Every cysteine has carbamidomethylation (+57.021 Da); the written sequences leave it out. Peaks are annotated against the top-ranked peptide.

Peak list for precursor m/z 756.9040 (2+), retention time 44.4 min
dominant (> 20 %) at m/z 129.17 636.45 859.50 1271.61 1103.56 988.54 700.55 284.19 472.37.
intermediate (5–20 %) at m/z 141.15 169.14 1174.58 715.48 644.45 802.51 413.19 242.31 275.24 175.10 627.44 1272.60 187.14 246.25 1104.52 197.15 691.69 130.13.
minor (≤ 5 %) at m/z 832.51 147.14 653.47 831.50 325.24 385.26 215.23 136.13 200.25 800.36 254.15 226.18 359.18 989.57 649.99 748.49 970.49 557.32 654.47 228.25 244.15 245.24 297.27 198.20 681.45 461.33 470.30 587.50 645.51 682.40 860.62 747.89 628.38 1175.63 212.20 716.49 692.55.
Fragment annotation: 175.10 y1, 228.25 y2-H2O, 242.31 b2, 246.25 y2, 359.18 y3, 472.37 y4, 587.50 y5, 627.44 y6-NH3 or y13-H2O^2, 636.45 y13^2 or b6-H2O, 644.45 y6, 645.51 y6 M+1, 700.55 y14^2, 715.48 y7, 716.49 y7 M+1, 747.89 prec-H2O^2, 802.51 y8, 859.50 y9, 860.62 y9 M+1, 970.49 y10-H2O, 988.54 y10, 989.57 y10 M+1, 1103.56 y11, 1104.52 y11 M+1, 1174.58 y12, 1175.63 y12 M+1, 1271.61 y13, 1272.60 y13 M+1
Putative peptide: IKPADEGSAGDIIAR
Reliability: firm, 99%
Competing matches: n/a
Modified residues: none | Precursor mass error: -0.6 ppm | Backbone bonds with an ion: 14 of 14 | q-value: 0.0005 | Observed mass: 1511.793 Da | Order not fixed by the main ion series: none

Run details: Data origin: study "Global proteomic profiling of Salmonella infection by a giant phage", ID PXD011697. Conditions of this sample: organism: Salmonella enterica serovar Typhimurium; material: cells; medium: M9CA medium with glucose. The protease here was trypsin. The instrument in this experiment was Orbitrap Fusion Lumos. Fragments were measured at unit resolution, so match them within 0.5 m/z.